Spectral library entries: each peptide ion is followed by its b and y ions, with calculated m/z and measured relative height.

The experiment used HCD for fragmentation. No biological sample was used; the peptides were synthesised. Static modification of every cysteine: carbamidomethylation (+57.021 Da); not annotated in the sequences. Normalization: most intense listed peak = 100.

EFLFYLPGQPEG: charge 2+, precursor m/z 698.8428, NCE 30
205.082 4 y2
277.118 17 b2
302.135 100 y3
390.202 17 b3
537.271 7 b4
584.267 56 y6
697.352 18 y7
700.334 10 b5
813.418 6 b6
1095.551 3 b9

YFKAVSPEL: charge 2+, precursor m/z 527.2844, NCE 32
132.102 100 y1
261.145 22 y2
311.139 26 b2
358.197 94 y3
397.216 24 b7^2
445.229 31 y4
510.271 52 b4
609.340 46 b5
696.372 92 b6
743.430 61 y7
890.498 25 y8
922.467 40 b8

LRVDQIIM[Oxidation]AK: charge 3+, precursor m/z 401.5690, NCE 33
147.113 18 y1
218.150 25 y2
239.638 3 y4^2
242.648 7 b4^2
270.192 18 b2
306.677 3 b5^2
365.185 42 y3
369.261 5 b3
467.257 3 y8^2
478.269 63 y4
484.288 100 b4
545.308 1 y9^2
591.353 11 y5
612.346 79 b5
725.430 6 b6

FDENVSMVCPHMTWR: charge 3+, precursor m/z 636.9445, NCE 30
175.119 13 y1
263.103 49 b2
361.198 5 y2
365.676 15 y5^2
392.145 14 b3
414.203 23 y6^2
462.246 16 y3
494.218 36 y7^2
506.188 15 b4
543.752 23 y8^2
593.286 17 y4
605.257 5 b5
609.272 16 y9^2
652.788 73 y10^2
702.323 19 y11^2
730.345 11 y5
759.344 3 y12^2
823.865 4 y13^2
827.398 100 y6
881.379 4 y14^2
987.429 65 y7
1086.497 29 y8
1217.538 11 y9
1304.570 21 y10